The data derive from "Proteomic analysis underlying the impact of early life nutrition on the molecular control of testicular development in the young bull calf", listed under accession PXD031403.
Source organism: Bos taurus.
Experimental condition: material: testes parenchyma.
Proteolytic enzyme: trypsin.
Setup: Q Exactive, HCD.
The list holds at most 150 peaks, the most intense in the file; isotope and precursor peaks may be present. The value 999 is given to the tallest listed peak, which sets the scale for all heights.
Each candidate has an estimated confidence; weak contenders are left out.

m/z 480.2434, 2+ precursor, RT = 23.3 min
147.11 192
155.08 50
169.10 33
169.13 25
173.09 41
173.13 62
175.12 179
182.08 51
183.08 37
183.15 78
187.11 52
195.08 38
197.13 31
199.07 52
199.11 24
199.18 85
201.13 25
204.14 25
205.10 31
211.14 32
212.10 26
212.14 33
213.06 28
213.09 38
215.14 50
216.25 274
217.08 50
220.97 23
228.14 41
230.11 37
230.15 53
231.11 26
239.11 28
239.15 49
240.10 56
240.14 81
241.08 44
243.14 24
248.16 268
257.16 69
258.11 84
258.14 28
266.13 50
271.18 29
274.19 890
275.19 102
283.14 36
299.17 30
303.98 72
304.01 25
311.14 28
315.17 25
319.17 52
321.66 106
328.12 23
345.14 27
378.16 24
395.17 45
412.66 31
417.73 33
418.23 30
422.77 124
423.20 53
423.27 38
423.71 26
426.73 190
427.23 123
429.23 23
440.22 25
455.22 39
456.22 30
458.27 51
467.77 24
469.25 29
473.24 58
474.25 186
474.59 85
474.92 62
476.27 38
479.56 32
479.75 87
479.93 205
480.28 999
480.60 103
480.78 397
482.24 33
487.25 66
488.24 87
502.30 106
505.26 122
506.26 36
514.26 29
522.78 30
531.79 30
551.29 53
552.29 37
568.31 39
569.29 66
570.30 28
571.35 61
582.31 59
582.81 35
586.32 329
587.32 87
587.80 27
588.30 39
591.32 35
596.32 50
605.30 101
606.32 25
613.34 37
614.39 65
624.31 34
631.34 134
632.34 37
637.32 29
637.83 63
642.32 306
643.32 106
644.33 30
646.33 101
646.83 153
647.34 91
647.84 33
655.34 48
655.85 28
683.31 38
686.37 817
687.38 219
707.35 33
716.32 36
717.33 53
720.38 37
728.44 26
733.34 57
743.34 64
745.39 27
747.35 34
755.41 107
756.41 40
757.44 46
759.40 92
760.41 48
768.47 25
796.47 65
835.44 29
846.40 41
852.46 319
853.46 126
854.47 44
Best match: EAGAEEVVR [firm]
Modified residues: none
Molecular formula: C39H66N12O16
Matched intensity: 15%
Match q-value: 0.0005
Taxon: Bos taurus
Matched peaks: 173.09 [a2] | 175.12 [y1] | 183.08 [b2-H2O] | 230.11 [a3] | 240.10 [b3-H2O] | 257.16 [y2-NH3] | 258.11 [b3] | 274.19 [y2] | 275.19 [y2 isotope] | 311.14 [b4-H2O] | 502.30 [y4] | 631.34 [y5] | 759.40 [y7] | 760.41 [y7 isotope]
Probable co-eluting peptide: KQESLPLHQETK, charge 3, m/z 479.93; its peaks: 147.11 [y1] | 248.16 [y2] | 473.24 [b4] | 505.26 [y4] | 586.32 [b5] | 642.32 [y5] | 755.41 [y6] | 852.46 [y7]